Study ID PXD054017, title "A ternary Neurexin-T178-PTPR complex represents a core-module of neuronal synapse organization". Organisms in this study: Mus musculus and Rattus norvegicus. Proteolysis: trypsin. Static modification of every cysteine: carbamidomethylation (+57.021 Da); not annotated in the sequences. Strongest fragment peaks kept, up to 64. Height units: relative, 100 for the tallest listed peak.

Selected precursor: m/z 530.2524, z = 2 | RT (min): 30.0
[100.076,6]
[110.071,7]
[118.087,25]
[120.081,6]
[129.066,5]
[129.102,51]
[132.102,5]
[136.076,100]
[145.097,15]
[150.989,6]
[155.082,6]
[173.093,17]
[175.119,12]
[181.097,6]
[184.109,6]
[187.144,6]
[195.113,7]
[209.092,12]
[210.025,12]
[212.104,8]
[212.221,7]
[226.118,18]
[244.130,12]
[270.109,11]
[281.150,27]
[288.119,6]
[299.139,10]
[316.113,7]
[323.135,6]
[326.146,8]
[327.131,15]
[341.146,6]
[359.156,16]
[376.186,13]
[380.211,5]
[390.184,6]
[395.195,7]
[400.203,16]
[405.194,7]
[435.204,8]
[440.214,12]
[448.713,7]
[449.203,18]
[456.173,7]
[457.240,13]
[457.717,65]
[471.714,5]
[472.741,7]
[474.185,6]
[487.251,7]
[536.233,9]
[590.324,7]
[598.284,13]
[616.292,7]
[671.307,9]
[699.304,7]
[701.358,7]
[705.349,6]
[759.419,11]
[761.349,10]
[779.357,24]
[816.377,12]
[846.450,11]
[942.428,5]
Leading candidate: N(deam)KDKEYYV
Certainty: near certain
Calculated monoisotopic mass: 1058.4920 Da
Precursor error: -1.7 ppm
Cleavages seen: 7 of 7
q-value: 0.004
Precursor neutral mass: 1058.490 Da
Order not shown by the fragments: none
Peak annotations: 136.08 (immonium Y), 281.15 (y2), 118.09 (y1), 779.36 (b6), 226.12 (b2-H2O), 359.16 (b3), 598.28 (b5-H2O), 244.13 (b2), 816.38 (y6), 761.35 (b6-H2O), 536.23 (internal DKEY), 456.17 (internal EYY), 472.74 (y7++), 701.36 (y5), 616.29 (b5), 487.25 (b4), 100.08 (y1-H2O), 390.18 (b6++), 341.15 (b3-H2O), 942.43 (b7), 471.71 (b7++)